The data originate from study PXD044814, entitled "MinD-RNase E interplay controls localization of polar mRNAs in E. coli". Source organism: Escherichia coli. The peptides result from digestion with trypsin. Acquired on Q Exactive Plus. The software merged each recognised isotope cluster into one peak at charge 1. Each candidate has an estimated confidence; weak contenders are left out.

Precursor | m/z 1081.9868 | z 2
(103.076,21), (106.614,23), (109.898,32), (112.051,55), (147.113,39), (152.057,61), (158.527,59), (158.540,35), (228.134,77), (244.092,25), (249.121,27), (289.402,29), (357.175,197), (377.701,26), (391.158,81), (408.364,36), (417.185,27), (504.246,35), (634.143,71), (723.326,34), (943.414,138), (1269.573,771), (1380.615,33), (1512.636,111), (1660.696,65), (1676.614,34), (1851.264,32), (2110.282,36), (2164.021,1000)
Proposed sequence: INEFFDQPTQGYQDGFEK
Estimated confidence: highly likely, 90%
Close rivals: none
Mods: none
Theoretical neutral mass: 2161.9593 Da
Source protein: Methyl-accepting chemotaxis protein I (tsr, P02942)
Precursor neutral mass: 2161.959 Da
Order not fixed by the main ion series: I1-N2, D6-Q7, P8-Q10, G11-Y12, Q13-E17
Fragment matches: 147.113 y1; 228.134 b2; 244.092 NE internal; 357.175 b3; 391.158 NEF internal; 504.246 b4; 723.326 y6; 943.414 y8; 1269.573 y11; 1380.615 y12-17; 1512.636 y13